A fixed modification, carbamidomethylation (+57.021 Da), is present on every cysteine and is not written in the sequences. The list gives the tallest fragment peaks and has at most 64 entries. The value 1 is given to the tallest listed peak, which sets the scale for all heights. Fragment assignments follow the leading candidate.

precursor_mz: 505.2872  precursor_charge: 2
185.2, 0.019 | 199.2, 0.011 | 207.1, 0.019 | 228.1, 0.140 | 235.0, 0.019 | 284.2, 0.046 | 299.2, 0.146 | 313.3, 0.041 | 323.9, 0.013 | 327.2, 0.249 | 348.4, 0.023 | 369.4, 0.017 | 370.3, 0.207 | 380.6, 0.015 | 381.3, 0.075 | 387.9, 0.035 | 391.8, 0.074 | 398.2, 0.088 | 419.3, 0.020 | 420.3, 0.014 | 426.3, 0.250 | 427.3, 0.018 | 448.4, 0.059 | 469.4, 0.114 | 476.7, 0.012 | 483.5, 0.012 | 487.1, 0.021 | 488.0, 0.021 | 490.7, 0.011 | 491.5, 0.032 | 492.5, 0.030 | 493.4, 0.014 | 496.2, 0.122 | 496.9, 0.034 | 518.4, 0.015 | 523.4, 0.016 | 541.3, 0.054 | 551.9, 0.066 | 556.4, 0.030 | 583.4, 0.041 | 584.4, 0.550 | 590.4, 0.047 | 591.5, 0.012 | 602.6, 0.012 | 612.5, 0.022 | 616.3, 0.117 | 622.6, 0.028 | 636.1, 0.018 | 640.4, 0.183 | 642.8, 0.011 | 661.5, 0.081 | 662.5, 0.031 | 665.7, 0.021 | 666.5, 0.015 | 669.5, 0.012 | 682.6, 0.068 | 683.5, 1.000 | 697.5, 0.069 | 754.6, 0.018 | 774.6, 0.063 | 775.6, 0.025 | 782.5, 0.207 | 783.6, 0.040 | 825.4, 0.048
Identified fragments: y6 = 683.5, y5 = 584.4, b5 = 426.3, b4 = 327.2, y3 = 370.3, y7 = 782.5, b7 = 640.4, a4 = 299.2, b3 = 228.1, p-H2O^2+ = 496.2, y4 = 469.4, y7^2+ = 391.8, b8 = 697.5, y8^2+ = 448.4, b6 = 541.3, b9 = 825.4, y2 = 313.3, y7 isotope = 783.6, b5 isotope = 427.3
Best hit: GGLVVDVGQR[Label:13C(6)15N(4)], 99%
Elemental formula: C36[13C]6H74N10[15N]4O14
Monoisotopic mass: 1008.5592 Da
Explained intensity: 72%
Organism: Staphylococcus aureus

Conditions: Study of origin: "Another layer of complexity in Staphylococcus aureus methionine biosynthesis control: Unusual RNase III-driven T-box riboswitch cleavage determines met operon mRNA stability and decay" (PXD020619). Organism(s): Staphylococcus aureus subsp. aureus str. Newman. Digestion protease: trypsin. Note that fragmentation was by CID. Fragment tolerance: 0.5 m/z.